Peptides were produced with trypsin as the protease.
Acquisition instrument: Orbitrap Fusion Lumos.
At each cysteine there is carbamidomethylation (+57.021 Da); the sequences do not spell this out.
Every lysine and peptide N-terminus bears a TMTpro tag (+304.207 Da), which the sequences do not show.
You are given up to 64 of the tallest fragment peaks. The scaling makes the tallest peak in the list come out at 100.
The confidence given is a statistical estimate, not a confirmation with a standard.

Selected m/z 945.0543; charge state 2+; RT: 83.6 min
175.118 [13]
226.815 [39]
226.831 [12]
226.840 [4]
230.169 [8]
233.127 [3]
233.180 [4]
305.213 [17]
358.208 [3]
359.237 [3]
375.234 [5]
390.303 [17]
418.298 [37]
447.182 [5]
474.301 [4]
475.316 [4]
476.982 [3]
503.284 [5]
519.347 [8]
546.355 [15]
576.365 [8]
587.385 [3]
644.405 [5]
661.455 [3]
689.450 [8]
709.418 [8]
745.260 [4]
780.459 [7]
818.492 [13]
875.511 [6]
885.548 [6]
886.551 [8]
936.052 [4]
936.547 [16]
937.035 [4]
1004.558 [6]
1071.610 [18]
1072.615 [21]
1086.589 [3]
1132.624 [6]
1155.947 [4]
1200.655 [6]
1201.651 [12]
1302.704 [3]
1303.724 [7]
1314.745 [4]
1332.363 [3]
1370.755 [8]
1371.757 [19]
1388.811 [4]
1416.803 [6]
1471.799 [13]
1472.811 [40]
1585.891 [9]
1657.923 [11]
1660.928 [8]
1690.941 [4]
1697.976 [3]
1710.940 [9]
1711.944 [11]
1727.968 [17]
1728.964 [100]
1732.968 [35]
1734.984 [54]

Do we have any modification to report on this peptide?
No modification to report.

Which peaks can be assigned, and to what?
- y1, 175.118
- y3, 375.234
- y4, 474.301
- y5, 587.385
- y6, 644.405
- y8, 885.548
- y10, 1071.610
- y11, 1200.655
- y13, 1370.755
- y14, 1471.799
- b1, 418.298
- b2, 519.347
- b3, 576.365
- b4, 689.450
- b5, 818.492
- b6, 875.511
- b7, 1004.558
- b8, 1132.624
- b10, 1302.704
- y3-NH3, 358.208
- b14-NH3, 1697.976
- a1, 390.303
- a4, 661.455
- precursor-H2O²⁺, 936.052
- precursor-NH3²⁺, 936.547
- tag ion, 305.213
- y10 13C, 1072.615

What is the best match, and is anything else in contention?
LTGLEGEQLGIVSLR 99%

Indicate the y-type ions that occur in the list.
y1, y3, y4, y5, y6, y8, y10, y11, y13 and y14.